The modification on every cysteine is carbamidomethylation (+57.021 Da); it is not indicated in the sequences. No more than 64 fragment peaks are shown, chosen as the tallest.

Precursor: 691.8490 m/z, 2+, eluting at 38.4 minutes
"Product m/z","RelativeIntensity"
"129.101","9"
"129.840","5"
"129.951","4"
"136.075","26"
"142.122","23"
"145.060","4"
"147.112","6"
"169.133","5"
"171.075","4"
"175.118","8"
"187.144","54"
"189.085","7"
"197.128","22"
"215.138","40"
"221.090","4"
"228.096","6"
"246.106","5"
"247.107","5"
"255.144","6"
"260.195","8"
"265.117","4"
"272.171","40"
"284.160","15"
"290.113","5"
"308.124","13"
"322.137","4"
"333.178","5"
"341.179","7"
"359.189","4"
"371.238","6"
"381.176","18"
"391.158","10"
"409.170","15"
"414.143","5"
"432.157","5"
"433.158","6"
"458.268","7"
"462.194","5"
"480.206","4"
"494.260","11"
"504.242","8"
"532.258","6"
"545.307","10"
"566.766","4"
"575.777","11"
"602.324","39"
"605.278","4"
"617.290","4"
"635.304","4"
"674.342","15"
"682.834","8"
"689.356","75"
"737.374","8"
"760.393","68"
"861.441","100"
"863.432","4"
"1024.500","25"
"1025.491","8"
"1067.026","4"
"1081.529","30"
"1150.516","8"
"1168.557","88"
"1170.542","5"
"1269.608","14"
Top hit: ITSGYTASGSSVPR
Conf.: 99%
Mods: none; Formula: C58H95N17O22; Theoretical neutral mass: 1381.6838 Da; Precursor mass error: -0.2 ppm; Backbone bonds with an ion: 13 of 13; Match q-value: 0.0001
Peak assignments: {"861.441": "y9+", "1168.557": "y12+", "689.356": "y7+", "760.393": "y8+", "187.144": "a2+", "215.138": "b2+", "272.171": "y2+", "602.324": "y6+", "1081.529": "y11+", "136.075": "imm(Y)", "1024.500": "y10+", "197.128": "b2-H2O+", "409.170": "internal-TSGY", "284.160": "b3-H2O+", "1269.608": "y13+", "308.124": "internal-SGY", "575.777": "y12-H2O++", "545.307": "y5+", "504.242": "b5-H2O+", "175.118": "y1+", "682.834": "p-H2O++", "341.179": "b4-H2O+", "458.268": "y4+", "189.085": "internal-TS", "255.144": "y2-NH3+", "371.238": "y3+", "532.258": "y11-H2O++", "228.096": "internal-TSG-H2O", "290.113": "internal-SGY-H2O", "246.106": "internal-TSG", "247.107": "internal-YT-H2O", "145.060": "internal-SG", "359.189": "b4+", "171.075": "internal-TS-H2O", "635.304": "y13++", "322.137": "internal-GYT", "265.117": "internal-YT", "221.090": "internal-GY"}

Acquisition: Sampled organism(s): Marchantia polymorpha. Sample conditions: run type: fraction series; material: thallus with rhizoids; pooled conditions: Tak-1, Tak-2, Mpfer-1, Mpmri-1; extract: strong cation exchange fractionation; fraction: SCX fraction 6. The digesting enzyme was trypsin. Fragmentation by HCD; spectra measured on Q Exactive Plus.